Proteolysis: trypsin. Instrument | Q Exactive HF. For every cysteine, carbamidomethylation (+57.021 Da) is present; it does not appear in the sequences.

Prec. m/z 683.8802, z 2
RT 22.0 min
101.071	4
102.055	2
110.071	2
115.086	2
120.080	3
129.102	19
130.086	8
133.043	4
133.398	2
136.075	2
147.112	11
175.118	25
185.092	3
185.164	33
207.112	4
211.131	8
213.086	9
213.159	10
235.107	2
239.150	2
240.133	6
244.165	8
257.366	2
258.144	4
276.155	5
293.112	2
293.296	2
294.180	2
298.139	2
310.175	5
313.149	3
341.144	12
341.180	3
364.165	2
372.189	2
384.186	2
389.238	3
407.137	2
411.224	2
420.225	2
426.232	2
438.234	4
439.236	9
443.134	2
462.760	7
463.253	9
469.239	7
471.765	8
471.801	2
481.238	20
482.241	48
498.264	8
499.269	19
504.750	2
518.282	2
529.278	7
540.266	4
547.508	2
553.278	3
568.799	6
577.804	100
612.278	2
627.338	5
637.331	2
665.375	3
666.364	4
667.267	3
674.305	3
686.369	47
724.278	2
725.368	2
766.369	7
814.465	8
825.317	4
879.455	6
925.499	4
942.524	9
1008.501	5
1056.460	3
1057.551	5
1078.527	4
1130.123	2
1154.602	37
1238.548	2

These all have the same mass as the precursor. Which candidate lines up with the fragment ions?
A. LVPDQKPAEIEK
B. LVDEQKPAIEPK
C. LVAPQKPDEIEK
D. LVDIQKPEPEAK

Best fit: A
Count the b and y ions that match: 14 for A, 6 for B, 8 for C and 5 for D.

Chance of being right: 0.99
Assigned peaks:
577.804 y10++
686.369 y6
1154.602 y10
185.164 a2
129.102 y1-H2O
341.144 internal PDQ
147.112 y1
213.159 b2
213.086 internal PD
463.253 y8-NH3++
942.524 y8
471.765 y8++
814.465 y7
130.086 y1-NH3
469.239 internal PDQK
529.278 y9++
462.760 y8-H2O++
568.799 y10-H2O++
276.155 y2
627.338 y11++
1057.551 y9
925.499 y8-NH3
258.144 y2-H2O
540.266 internal PAEIE
101.071 immonium Q
185.092 internal PD-CO
389.238 y3
411.224 internal PAEI
298.139 internal PAE
518.282 y4
426.232 internal KPAE
637.331 internal PDQKPA
372.189 internal DQK
102.055 immonium E